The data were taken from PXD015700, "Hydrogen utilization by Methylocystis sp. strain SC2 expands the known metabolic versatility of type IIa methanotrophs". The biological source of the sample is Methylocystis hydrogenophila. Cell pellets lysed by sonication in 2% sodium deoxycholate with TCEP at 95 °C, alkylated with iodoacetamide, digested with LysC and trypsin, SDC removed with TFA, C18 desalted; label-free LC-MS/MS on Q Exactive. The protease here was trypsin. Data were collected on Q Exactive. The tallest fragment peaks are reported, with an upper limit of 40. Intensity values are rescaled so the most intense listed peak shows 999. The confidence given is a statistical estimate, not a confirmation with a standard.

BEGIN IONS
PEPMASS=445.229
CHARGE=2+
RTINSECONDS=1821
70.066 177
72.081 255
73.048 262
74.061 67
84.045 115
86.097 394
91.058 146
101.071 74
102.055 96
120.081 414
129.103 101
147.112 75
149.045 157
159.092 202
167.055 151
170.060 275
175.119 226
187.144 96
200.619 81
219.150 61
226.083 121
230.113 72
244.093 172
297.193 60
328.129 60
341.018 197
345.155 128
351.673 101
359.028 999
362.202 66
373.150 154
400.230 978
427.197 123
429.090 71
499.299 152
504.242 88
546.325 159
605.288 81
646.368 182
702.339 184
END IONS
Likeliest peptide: ENFVPQR - 0.98
Calculated monoisotopic mass: 888.4454 Da
Explained intensity: 41%
Backbone bonds with an ion: 4 of 6
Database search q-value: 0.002
Measured neutral mass: 888.443 Da
Order taken from the database: E1-N2, P5-Q6
Identified fragments: 175.119 -> y1 | 400.230 -> y3 | 499.299 -> y4 | 646.368 -> y5 | 244.093 -> b2 | 226.083 -> b2-H2O | 373.150 -> b3-H2O | 102.055 -> a1 | 70.066 -> immonium P | 72.081 -> immonium V | 84.045 -> immonium E-H2O | 101.071 -> immonium Q | 120.081 -> immonium F